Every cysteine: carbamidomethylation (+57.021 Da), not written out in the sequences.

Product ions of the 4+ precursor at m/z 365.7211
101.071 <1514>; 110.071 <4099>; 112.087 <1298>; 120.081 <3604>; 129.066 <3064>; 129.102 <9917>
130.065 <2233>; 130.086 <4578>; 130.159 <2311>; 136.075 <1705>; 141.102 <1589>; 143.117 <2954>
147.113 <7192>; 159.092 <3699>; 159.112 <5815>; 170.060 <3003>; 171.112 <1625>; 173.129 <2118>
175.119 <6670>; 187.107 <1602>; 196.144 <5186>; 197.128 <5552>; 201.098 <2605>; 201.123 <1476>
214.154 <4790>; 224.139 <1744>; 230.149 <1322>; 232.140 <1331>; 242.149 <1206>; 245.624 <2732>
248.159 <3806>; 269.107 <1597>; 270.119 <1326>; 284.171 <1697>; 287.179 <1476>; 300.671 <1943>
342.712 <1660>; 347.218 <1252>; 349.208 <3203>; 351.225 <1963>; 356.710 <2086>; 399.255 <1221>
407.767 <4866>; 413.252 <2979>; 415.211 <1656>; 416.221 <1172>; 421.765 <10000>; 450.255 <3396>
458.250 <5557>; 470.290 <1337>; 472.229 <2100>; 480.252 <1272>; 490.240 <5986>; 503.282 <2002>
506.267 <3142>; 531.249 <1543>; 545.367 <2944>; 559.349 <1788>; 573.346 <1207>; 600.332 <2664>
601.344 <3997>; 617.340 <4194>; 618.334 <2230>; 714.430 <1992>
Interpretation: KFSRPLLPATTTK
Estimated confidence: near certain
Molecular formula: C67H114N18O18; Theoretical neutral mass: 1458.8558 Da; Cleavages seen: 6 of 12; Protein match: PH and SEC7 domain-containing protein 3 (PSD3, Q9NYI0); Residues whose order the peaks leave open: K1-L7
Ion assignments:
112.087,imm(R-17)
120.081,imm(F)
129.102,y1-18
130.086,y1-17
147.113,y1
230.149,y2-18
248.159,y2
300.671,y6-18(2+)
349.208,y3
356.710,b6-17(2+)
413.252,b7-17(2+)
421.765,b7(2+)
450.255,y4
470.290,b8(2+)
503.282,y5-18
600.332,y6-18

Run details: Source organism: Homo sapiens. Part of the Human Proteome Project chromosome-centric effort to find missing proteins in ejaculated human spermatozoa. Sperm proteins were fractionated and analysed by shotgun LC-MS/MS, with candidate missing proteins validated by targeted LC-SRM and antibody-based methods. Proteins were proteolysed with trypsin. MS/MS fragmentation: HCD.